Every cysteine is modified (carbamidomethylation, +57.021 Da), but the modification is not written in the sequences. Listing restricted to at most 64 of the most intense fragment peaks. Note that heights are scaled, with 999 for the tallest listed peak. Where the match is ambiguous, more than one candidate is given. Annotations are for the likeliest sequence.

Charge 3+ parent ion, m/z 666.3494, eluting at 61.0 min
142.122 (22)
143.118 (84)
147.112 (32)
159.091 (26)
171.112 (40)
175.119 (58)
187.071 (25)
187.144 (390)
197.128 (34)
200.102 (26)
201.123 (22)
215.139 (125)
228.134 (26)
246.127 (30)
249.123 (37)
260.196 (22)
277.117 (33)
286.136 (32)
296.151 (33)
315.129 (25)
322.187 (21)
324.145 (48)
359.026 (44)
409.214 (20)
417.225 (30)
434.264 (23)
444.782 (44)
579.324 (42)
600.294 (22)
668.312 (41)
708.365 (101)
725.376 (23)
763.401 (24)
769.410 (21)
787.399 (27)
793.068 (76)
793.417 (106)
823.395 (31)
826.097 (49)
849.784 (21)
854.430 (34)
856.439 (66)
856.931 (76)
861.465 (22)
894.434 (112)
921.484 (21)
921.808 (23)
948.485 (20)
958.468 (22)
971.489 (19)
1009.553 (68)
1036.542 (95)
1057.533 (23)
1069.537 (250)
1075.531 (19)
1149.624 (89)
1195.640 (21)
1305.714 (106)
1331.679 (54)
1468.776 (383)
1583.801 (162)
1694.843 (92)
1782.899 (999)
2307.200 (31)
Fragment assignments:
143.118  internal GI-CO
171.112  internal GI
175.119  y1
187.071  internal AD
187.144  a2
197.128  b2-H2O
200.102  internal AQ
201.123  internal IS
215.139  b2
315.129  internal AQD
322.187  y2
409.214  y3
579.324  y5
708.365  y6
823.395  y7
856.439  y15++
894.434  y8
1036.542  y9
1149.624  y10
1305.714  y12
1468.776  y13
1583.801  y14
1694.843  y15-NH3
1782.899  y16
Peptide: TIAQDYGVLK[Methyl]ADEGISFR
Match probability: 90%
Could also be: nothing close
PTMs: methylation on K10 | Elemental formula: C89H141N23O29 | Theoretical neutral mass: 1996.0266 Da | Precursor mass error: -0.1 ppm | Intensity explained: 66% | Species: Homo sapiens | Precursor neutral mass: 1996.026 Da

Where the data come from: The sample analysed here came from Homo sapiens. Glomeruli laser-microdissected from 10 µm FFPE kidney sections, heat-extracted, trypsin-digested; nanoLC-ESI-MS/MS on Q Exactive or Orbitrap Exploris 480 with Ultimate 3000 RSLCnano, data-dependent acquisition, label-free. Sample details: material: kidney allograft glomeruli (laser-microdissected, FFPE). Enzyme: trypsin.